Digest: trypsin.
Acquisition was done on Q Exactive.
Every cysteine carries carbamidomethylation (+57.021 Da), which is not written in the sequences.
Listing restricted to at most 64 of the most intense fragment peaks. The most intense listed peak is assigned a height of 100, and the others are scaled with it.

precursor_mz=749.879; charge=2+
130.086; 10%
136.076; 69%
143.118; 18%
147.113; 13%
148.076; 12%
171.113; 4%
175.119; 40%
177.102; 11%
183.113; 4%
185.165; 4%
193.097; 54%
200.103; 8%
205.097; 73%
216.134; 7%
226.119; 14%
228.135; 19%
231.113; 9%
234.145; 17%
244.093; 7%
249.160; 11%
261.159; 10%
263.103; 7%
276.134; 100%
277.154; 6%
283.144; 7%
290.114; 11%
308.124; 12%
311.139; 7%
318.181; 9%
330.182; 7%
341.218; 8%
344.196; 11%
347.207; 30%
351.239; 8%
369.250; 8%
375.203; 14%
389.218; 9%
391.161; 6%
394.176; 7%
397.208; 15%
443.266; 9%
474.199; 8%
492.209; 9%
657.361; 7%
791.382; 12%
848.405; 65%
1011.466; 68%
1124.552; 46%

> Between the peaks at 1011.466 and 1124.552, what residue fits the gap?
Subtraction gives 113.086, which matches the residue mass of leucine or isoleucine (L/I) (113.084).

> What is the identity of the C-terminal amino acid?
The residue is arginine (R).

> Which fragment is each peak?
136.076 [immonium Y] | 143.118 [int AV-CO] | 171.113 [int AV] | 175.119 [y1] | 177.102 [a2] | 205.097 [b2] | 228.135 [int GAV] | 249.160 [int LY-CO] | 276.134 [b3] | 277.154 [int LY] | 341.218 [int GAVL] | 347.207 [a4] | 375.203 [b4] | 791.382 [y8] | 848.405 [y9] | 1011.466 [y10] | 1124.552 [y11]

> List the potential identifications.
FGAVLYGGSGCALAR
Confidence in the match: high
Also possible: none close

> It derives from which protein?
Docking protein 2 (DOK2, F6WCN4), residues 135 to 149.

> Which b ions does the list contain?
b2, b3 and b4.

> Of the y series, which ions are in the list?
y1, y8, y9, y10 and y11.